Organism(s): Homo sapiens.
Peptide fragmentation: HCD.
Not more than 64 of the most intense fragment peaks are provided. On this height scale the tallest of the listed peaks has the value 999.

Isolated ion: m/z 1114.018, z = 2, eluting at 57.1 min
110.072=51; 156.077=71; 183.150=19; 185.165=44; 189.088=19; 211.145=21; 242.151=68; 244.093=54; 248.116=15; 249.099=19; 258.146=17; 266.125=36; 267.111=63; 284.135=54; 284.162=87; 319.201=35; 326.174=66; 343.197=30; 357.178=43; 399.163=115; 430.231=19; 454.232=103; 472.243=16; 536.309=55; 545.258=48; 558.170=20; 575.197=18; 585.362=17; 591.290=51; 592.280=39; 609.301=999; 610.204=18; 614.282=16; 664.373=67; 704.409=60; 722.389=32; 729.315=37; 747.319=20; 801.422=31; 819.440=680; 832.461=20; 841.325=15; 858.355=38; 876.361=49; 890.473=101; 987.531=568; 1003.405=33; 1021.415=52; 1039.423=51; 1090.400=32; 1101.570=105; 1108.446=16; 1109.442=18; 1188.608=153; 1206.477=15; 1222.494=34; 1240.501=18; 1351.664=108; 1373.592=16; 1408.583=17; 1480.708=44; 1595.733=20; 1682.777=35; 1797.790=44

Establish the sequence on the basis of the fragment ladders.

Charge 2+ and m/z 1114.018 put the neutral mass of the precursor at 2226.021 Da.

Series: y; read from: C-terminus; start: water plus a proton (19.018):
y1 156.077: +137.059 = H
y2 284.135: +128.058 = Q
y3 399.163: +115.028 = D
y5 609.301: +210.138 = possibly L/I + P
y6 722.389: +113.088 = L/I
y7 819.440: +97.051 = P
y8 890.473: +71.033 = A
y9 987.531: +97.058 = P
y10 1101.570: +114.039 = N
y11 1188.608: +87.038 = S
y12 1351.664: +163.056 = Y
y13 1480.708: +129.044 = E
y14 1595.733: +115.025 = D
y15 1682.777: +87.044 = S
y16 1797.790: +115.013 = D
Step from the final y ion to the whole peptide (MH+): 429.24 = unidentified residues

b ions, from the N-terminus, starting at a proton (1.007):
b2 189.088: +188.081 = possibly G + M, or S + T
b4 430.231: +241.143 = possibly L/I + Q
b5 545.258: +115.027 = D
b7 747.319: +202.061 = possibly A + M, or D + S
b8 876.361: +129.042 = E
b9 1039.423: +163.062 = Y
b11 1240.501: +201.078 = possibly N + S
b13 1408.583: +168.082 = possibly A + P

Putting the steps together: (188.081 Da)(241.143 Da)DSDEYSNPAPL(210.138 Da)DQH. This is not a full sequence. Mass does not tell L from I, so L stands for either.

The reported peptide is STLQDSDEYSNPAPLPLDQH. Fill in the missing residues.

188.081: ST, 188.080 by calculation
241.143: LQ, 241.143 by calculation
210.138: PL, 210.137 by calculation
Whole peptide: calculated 2226.008 Da, measured 2226.021.

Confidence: 99%
Explained peaks:
Imm-H	110.072
y1	156.077
int. PL-CO	183.150
b2	189.088
int. PL	211.145
int. LQ	242.151
int. QD	244.093
y2-H2O	266.125
y2-NH3	267.111
y2	284.135
b3-H2O	284.162
int. PLD	326.174
int. TLQ	343.197
int. LQD	357.178
y3	399.163
b4	430.231
int. PLDQ	454.232
int. PLPLD	536.309
b5	545.258
y5-H2O	591.290
y5-NH3	592.280
y5	609.301
b6-H2O	614.282
int. PLPLDQ	664.373
y6	722.389
b7-H2O	729.315
b7	747.319
y7-H2O	801.422
y7	819.440
b8-H2O	858.355
b8	876.361
y8	890.473
y9	987.531
b9-H2O	1021.415
b9	1039.423
y10	1101.570
b10-H2O	1108.446
b10-NH3	1109.442
y11	1188.608
b11-H2O	1222.494
b11	1240.501
y12	1351.664
b13	1408.583
y13	1480.708
y14	1595.733
y15	1682.777
y16	1797.790